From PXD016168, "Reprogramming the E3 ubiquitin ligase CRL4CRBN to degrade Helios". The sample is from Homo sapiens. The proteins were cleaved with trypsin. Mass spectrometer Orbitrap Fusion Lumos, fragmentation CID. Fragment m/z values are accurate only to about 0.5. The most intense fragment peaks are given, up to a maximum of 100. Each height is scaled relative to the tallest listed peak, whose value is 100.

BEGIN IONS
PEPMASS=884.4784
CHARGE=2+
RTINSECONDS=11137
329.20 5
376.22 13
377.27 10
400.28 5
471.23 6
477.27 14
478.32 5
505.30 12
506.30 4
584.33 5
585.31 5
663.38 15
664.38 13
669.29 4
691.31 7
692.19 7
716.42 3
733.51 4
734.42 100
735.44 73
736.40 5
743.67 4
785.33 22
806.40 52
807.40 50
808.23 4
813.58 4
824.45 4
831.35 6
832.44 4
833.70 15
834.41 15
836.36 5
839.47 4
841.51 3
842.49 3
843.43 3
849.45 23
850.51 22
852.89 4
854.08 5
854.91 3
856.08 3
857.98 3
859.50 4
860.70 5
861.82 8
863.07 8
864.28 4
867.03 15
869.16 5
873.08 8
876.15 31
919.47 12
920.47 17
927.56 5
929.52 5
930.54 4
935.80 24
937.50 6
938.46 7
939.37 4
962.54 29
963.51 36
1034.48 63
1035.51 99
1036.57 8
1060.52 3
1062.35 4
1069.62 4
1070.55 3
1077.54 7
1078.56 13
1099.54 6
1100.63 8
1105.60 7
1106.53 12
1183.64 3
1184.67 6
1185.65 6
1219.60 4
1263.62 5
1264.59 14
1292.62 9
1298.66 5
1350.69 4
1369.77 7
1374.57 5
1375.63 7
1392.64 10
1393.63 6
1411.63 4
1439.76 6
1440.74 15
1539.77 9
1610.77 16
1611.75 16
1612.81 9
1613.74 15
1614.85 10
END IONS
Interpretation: [TMT6plex]-FQWDLN[Deamidated]AWTK[TMT6plex]
Match confidence: 99%
Modified residues: a TMT 6/10/11-plex tag on the N-terminus, deamidation on N6 and a TMT 6/10/11-plex tag on K10; Chemical formula: C79[13C]8H124N16[15N]2O21; Theoretical neutral mass: 1766.9398 Da; Share of listed intensity explained: 31%; Cleavages seen: 7 of 9; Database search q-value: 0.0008; Protein: Transcription intermediary factor 1-beta (TRIM28, Q13263); Precursor neutral mass: 1766.942 Da
What each peak is:
376.22	y1 +K[TMT6plex]
734.42	y4 +AWT
849.45	y5 +N[Deamidated]
962.54	y6 +L
505.30	b2 +[TMT6plex]-FQ
691.31	b3 +W
806.40	b4 +D
919.47	b5 +L
1034.48	b6 +N[Deamidated]
1105.60	b7 +A
1392.64	b9 +WT
716.42	y4-H2O
831.35	y5-H2O
1060.52	y7-NH3
1375.63	b9-NH3
477.27	y2 or a2
663.38	y3 or a3
506.30	b2 isotope
1393.63	b9 isotope